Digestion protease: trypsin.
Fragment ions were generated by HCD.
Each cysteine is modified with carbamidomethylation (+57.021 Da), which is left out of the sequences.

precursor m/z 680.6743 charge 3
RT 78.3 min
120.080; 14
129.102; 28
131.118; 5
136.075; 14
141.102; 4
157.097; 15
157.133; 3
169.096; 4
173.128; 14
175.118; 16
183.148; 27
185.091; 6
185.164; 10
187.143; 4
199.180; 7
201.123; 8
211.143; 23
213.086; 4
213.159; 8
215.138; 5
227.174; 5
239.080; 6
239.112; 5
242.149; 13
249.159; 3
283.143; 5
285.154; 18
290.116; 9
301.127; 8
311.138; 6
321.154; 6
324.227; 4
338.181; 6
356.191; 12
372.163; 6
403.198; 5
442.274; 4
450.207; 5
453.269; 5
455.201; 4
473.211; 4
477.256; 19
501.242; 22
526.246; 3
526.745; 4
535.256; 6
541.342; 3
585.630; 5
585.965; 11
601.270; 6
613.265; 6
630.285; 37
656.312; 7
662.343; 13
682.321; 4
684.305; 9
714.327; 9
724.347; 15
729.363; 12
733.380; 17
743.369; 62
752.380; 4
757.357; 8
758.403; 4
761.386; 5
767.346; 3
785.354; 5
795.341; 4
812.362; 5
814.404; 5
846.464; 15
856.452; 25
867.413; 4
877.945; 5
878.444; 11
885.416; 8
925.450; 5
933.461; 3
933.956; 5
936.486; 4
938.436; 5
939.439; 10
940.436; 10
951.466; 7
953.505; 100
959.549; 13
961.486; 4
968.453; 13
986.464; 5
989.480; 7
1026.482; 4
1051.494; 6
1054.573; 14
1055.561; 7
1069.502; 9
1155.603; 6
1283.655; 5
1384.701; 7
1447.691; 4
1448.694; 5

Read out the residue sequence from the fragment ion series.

For precursor m/z 680.6743 and charge 3+: neutral mass 2039.001 Da.

y ions read from the C-terminal end; the starting point is water plus a proton (19.018):
y1 175.118: +156.100 = R
y2 338.181: +163.063 = Y
y3 501.242: +163.061 = Y
y4 630.285: +129.043 = E
y5 743.369: +113.084 = L/I
y6 856.452: +113.083 = L/I
y7 953.505: +97.053 = P
y9 1155.603: +202.098 = tentatively T + T
y10 1283.655: +128.052 = Q
y11 1384.701: +101.046 = T
End of the y ladder to MH+: 655.31 = a gap, left open

From a start of one proton (1.007), the b ions read from the N-terminal end:
b ion 157.097: +156.090 = possibly R, or G + V (order not shown)
b ion 285.154: +128.057 = Q
b ion 356.191: +71.037 = A
b ion 656.312: +300.121 = possibly H + Y, or N + W (order not shown)
b ion 757.357: +101.045 = T
b ion 885.416: +128.059 = Q
b ion 986.464: +101.048 = T

Given the precursor mass, the b ion at 986.464 and the y ion at 953.505 break bonds that are 101.05 apart: T

So far the sequence reads {156.090}QA{300.121}TQTTPLLEYYR, with masses in place of the unread parts. Mass does not tell L from I, so L stands for either.

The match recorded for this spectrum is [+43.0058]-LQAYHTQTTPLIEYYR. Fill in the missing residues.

- [+43.0058]-L: calculated 156.090, observed 156.090
- YH: calculated 300.122, observed 300.121
Total: 2039.011 Da calculated, 2039.001 Da from the precursor.

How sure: 99%
Fragment ions:
  129.102 a(1)+
  136.075 Y immonium
  157.097 b(1)+
  175.118 y(1)+
  183.148 PL-CO internal
  199.180 LI-CO internal
  211.143 PL internal
  227.174 LI internal
  239.112 HT internal
  285.154 b(2)+
  301.127 YH internal
  321.154 y(2)-NH3+
  324.227 PLI internal
  338.181 y(2)+
  356.191 b(3)+
  372.163 AYH internal
  453.269 PLIE internal
  473.211 AYHT internal
  477.256 y(7)++
  501.242 y(3)+
  535.256 b(9)-H2O++
  613.265 y(4)-NH3+
  630.285 y(4)+
  656.312 b(5)+
  729.363 a(6)+
  743.369 y(5)+
  752.380 y(12)-H2O++
  757.357 b(6)+
  761.386 y(12)++
  856.452 y(6)+
  867.413 b(7)-H2O+
  885.416 b(7)+
  933.461 b(15)++
  933.956 y(15)-NH3++
  936.486 y(7)-NH3+
  953.505 y(7)+
  968.453 b(8)-H2O+
  986.464 b(8)+
  1069.502 b(9)-H2O+
  1155.603 y(9)+
  1283.655 y(10)+
  1384.701 y(11)+